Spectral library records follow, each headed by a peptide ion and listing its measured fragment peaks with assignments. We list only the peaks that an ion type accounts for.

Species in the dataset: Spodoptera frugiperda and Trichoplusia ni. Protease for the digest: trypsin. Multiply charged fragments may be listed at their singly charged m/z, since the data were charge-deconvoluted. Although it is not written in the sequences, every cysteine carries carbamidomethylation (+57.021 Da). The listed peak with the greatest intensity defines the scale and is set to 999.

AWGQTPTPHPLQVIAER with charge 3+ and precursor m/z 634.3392
159.092 68 imm(W)
171.113 29 internal-TP-CO
175.119 56 y1
186.088 54 internal-GQ
199.108 74 internal-TP
207.125 38 internal-PH-CO
230.130 349 a2
235.119 227 internal-PH
258.124 295 b2
287.134 69 y2-NH3
375.200 40 y3
630.860 45 y11++
670.380 138 y12-H2O++
715.407 60 y6
925.556 786 y8
1159.662 722 y10
1357.764 589 y12
1458.811 406 y13
1625.877 232 y15-H2O
1643.888 999 y15
ID confidence: 99%

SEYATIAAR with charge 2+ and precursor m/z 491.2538
136.076 402 imm(Y)
143.082 118 internal-AA
175.121 79 y1
189.087 432 a2
217.082 410 b2
317.193 90 y3
430.276 103 y4
531.325 399 y5
602.359 742 y6
765.427 999 y7
ID confidence: 99%